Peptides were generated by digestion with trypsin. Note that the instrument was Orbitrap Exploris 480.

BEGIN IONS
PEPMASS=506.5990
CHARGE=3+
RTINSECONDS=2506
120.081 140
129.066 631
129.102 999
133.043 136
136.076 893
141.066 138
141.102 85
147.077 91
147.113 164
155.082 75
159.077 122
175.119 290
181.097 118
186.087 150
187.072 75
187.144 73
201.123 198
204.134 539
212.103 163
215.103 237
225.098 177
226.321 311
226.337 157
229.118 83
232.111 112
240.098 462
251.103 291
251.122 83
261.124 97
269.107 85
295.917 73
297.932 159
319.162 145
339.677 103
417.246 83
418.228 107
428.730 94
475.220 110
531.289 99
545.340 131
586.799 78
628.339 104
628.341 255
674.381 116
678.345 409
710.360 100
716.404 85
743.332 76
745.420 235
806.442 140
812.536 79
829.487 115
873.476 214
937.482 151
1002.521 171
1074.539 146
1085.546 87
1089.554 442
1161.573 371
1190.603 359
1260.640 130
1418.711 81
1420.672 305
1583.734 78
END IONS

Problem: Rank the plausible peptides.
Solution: VDLTSEQAEKLER (confidence 99%)

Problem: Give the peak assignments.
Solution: y1 at 175.119, b2 at 215.103, y3 at 417.246, y7-NH3^2 at 428.730, y4 at 545.340, y10-H2O^2 at 586.799, y5 at 674.381, y6 at 745.420, y7 at 873.476, y8 at 1002.521, y9 at 1089.554, y10 at 1190.603, y12 at 1418.711
Probably mixed in: EQADYC(cam)VSHMKPYVDGK (4+, m/z 507.48): y1 at 147.113, y2 at 204.134, y3 at 319.162, y4 at 418.228, y6 at 678.345, y7 at 806.442, y8 at 937.482, y9 at 1074.539, y10 at 1161.573, y11 at 1260.640, y12 at 1420.672, y13 at 1583.734